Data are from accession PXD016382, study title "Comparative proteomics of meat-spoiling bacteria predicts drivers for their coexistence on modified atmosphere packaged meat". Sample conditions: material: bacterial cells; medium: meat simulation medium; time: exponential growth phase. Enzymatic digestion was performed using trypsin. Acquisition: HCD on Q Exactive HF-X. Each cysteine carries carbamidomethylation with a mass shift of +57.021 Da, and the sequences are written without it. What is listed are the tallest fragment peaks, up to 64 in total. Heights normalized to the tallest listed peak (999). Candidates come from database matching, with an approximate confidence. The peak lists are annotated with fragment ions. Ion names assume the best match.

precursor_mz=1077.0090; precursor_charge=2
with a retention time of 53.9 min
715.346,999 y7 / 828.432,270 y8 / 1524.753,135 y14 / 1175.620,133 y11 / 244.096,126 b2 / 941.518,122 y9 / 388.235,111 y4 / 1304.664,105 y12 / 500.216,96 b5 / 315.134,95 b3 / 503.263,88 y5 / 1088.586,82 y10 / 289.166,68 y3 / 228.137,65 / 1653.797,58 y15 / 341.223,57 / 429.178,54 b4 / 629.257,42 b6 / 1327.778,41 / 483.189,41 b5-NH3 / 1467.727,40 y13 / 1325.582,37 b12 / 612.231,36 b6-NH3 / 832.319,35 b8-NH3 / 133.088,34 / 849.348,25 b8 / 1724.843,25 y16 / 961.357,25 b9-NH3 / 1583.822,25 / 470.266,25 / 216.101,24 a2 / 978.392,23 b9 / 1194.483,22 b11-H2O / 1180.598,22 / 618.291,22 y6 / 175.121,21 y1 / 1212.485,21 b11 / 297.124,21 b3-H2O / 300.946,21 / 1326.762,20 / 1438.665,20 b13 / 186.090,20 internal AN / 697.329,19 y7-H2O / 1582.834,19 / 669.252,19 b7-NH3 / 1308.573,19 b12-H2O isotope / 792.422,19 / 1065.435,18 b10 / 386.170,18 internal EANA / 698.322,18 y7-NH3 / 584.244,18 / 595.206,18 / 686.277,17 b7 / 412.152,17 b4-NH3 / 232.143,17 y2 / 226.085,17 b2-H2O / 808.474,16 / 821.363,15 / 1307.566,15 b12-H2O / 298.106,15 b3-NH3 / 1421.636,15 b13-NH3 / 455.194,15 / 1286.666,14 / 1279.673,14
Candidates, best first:
#1 NEANAEGYESFIIPDDVGGR, probability 99%
PTMs: none | Mass error: +15.1 ppm | From protein: Glucose-6-phosphate isomerase (pgi, A0AAW9K0W1) | Protein's organism: Carnobacterium maltaromaticum | Residues whose order the peaks leave open: N1-E2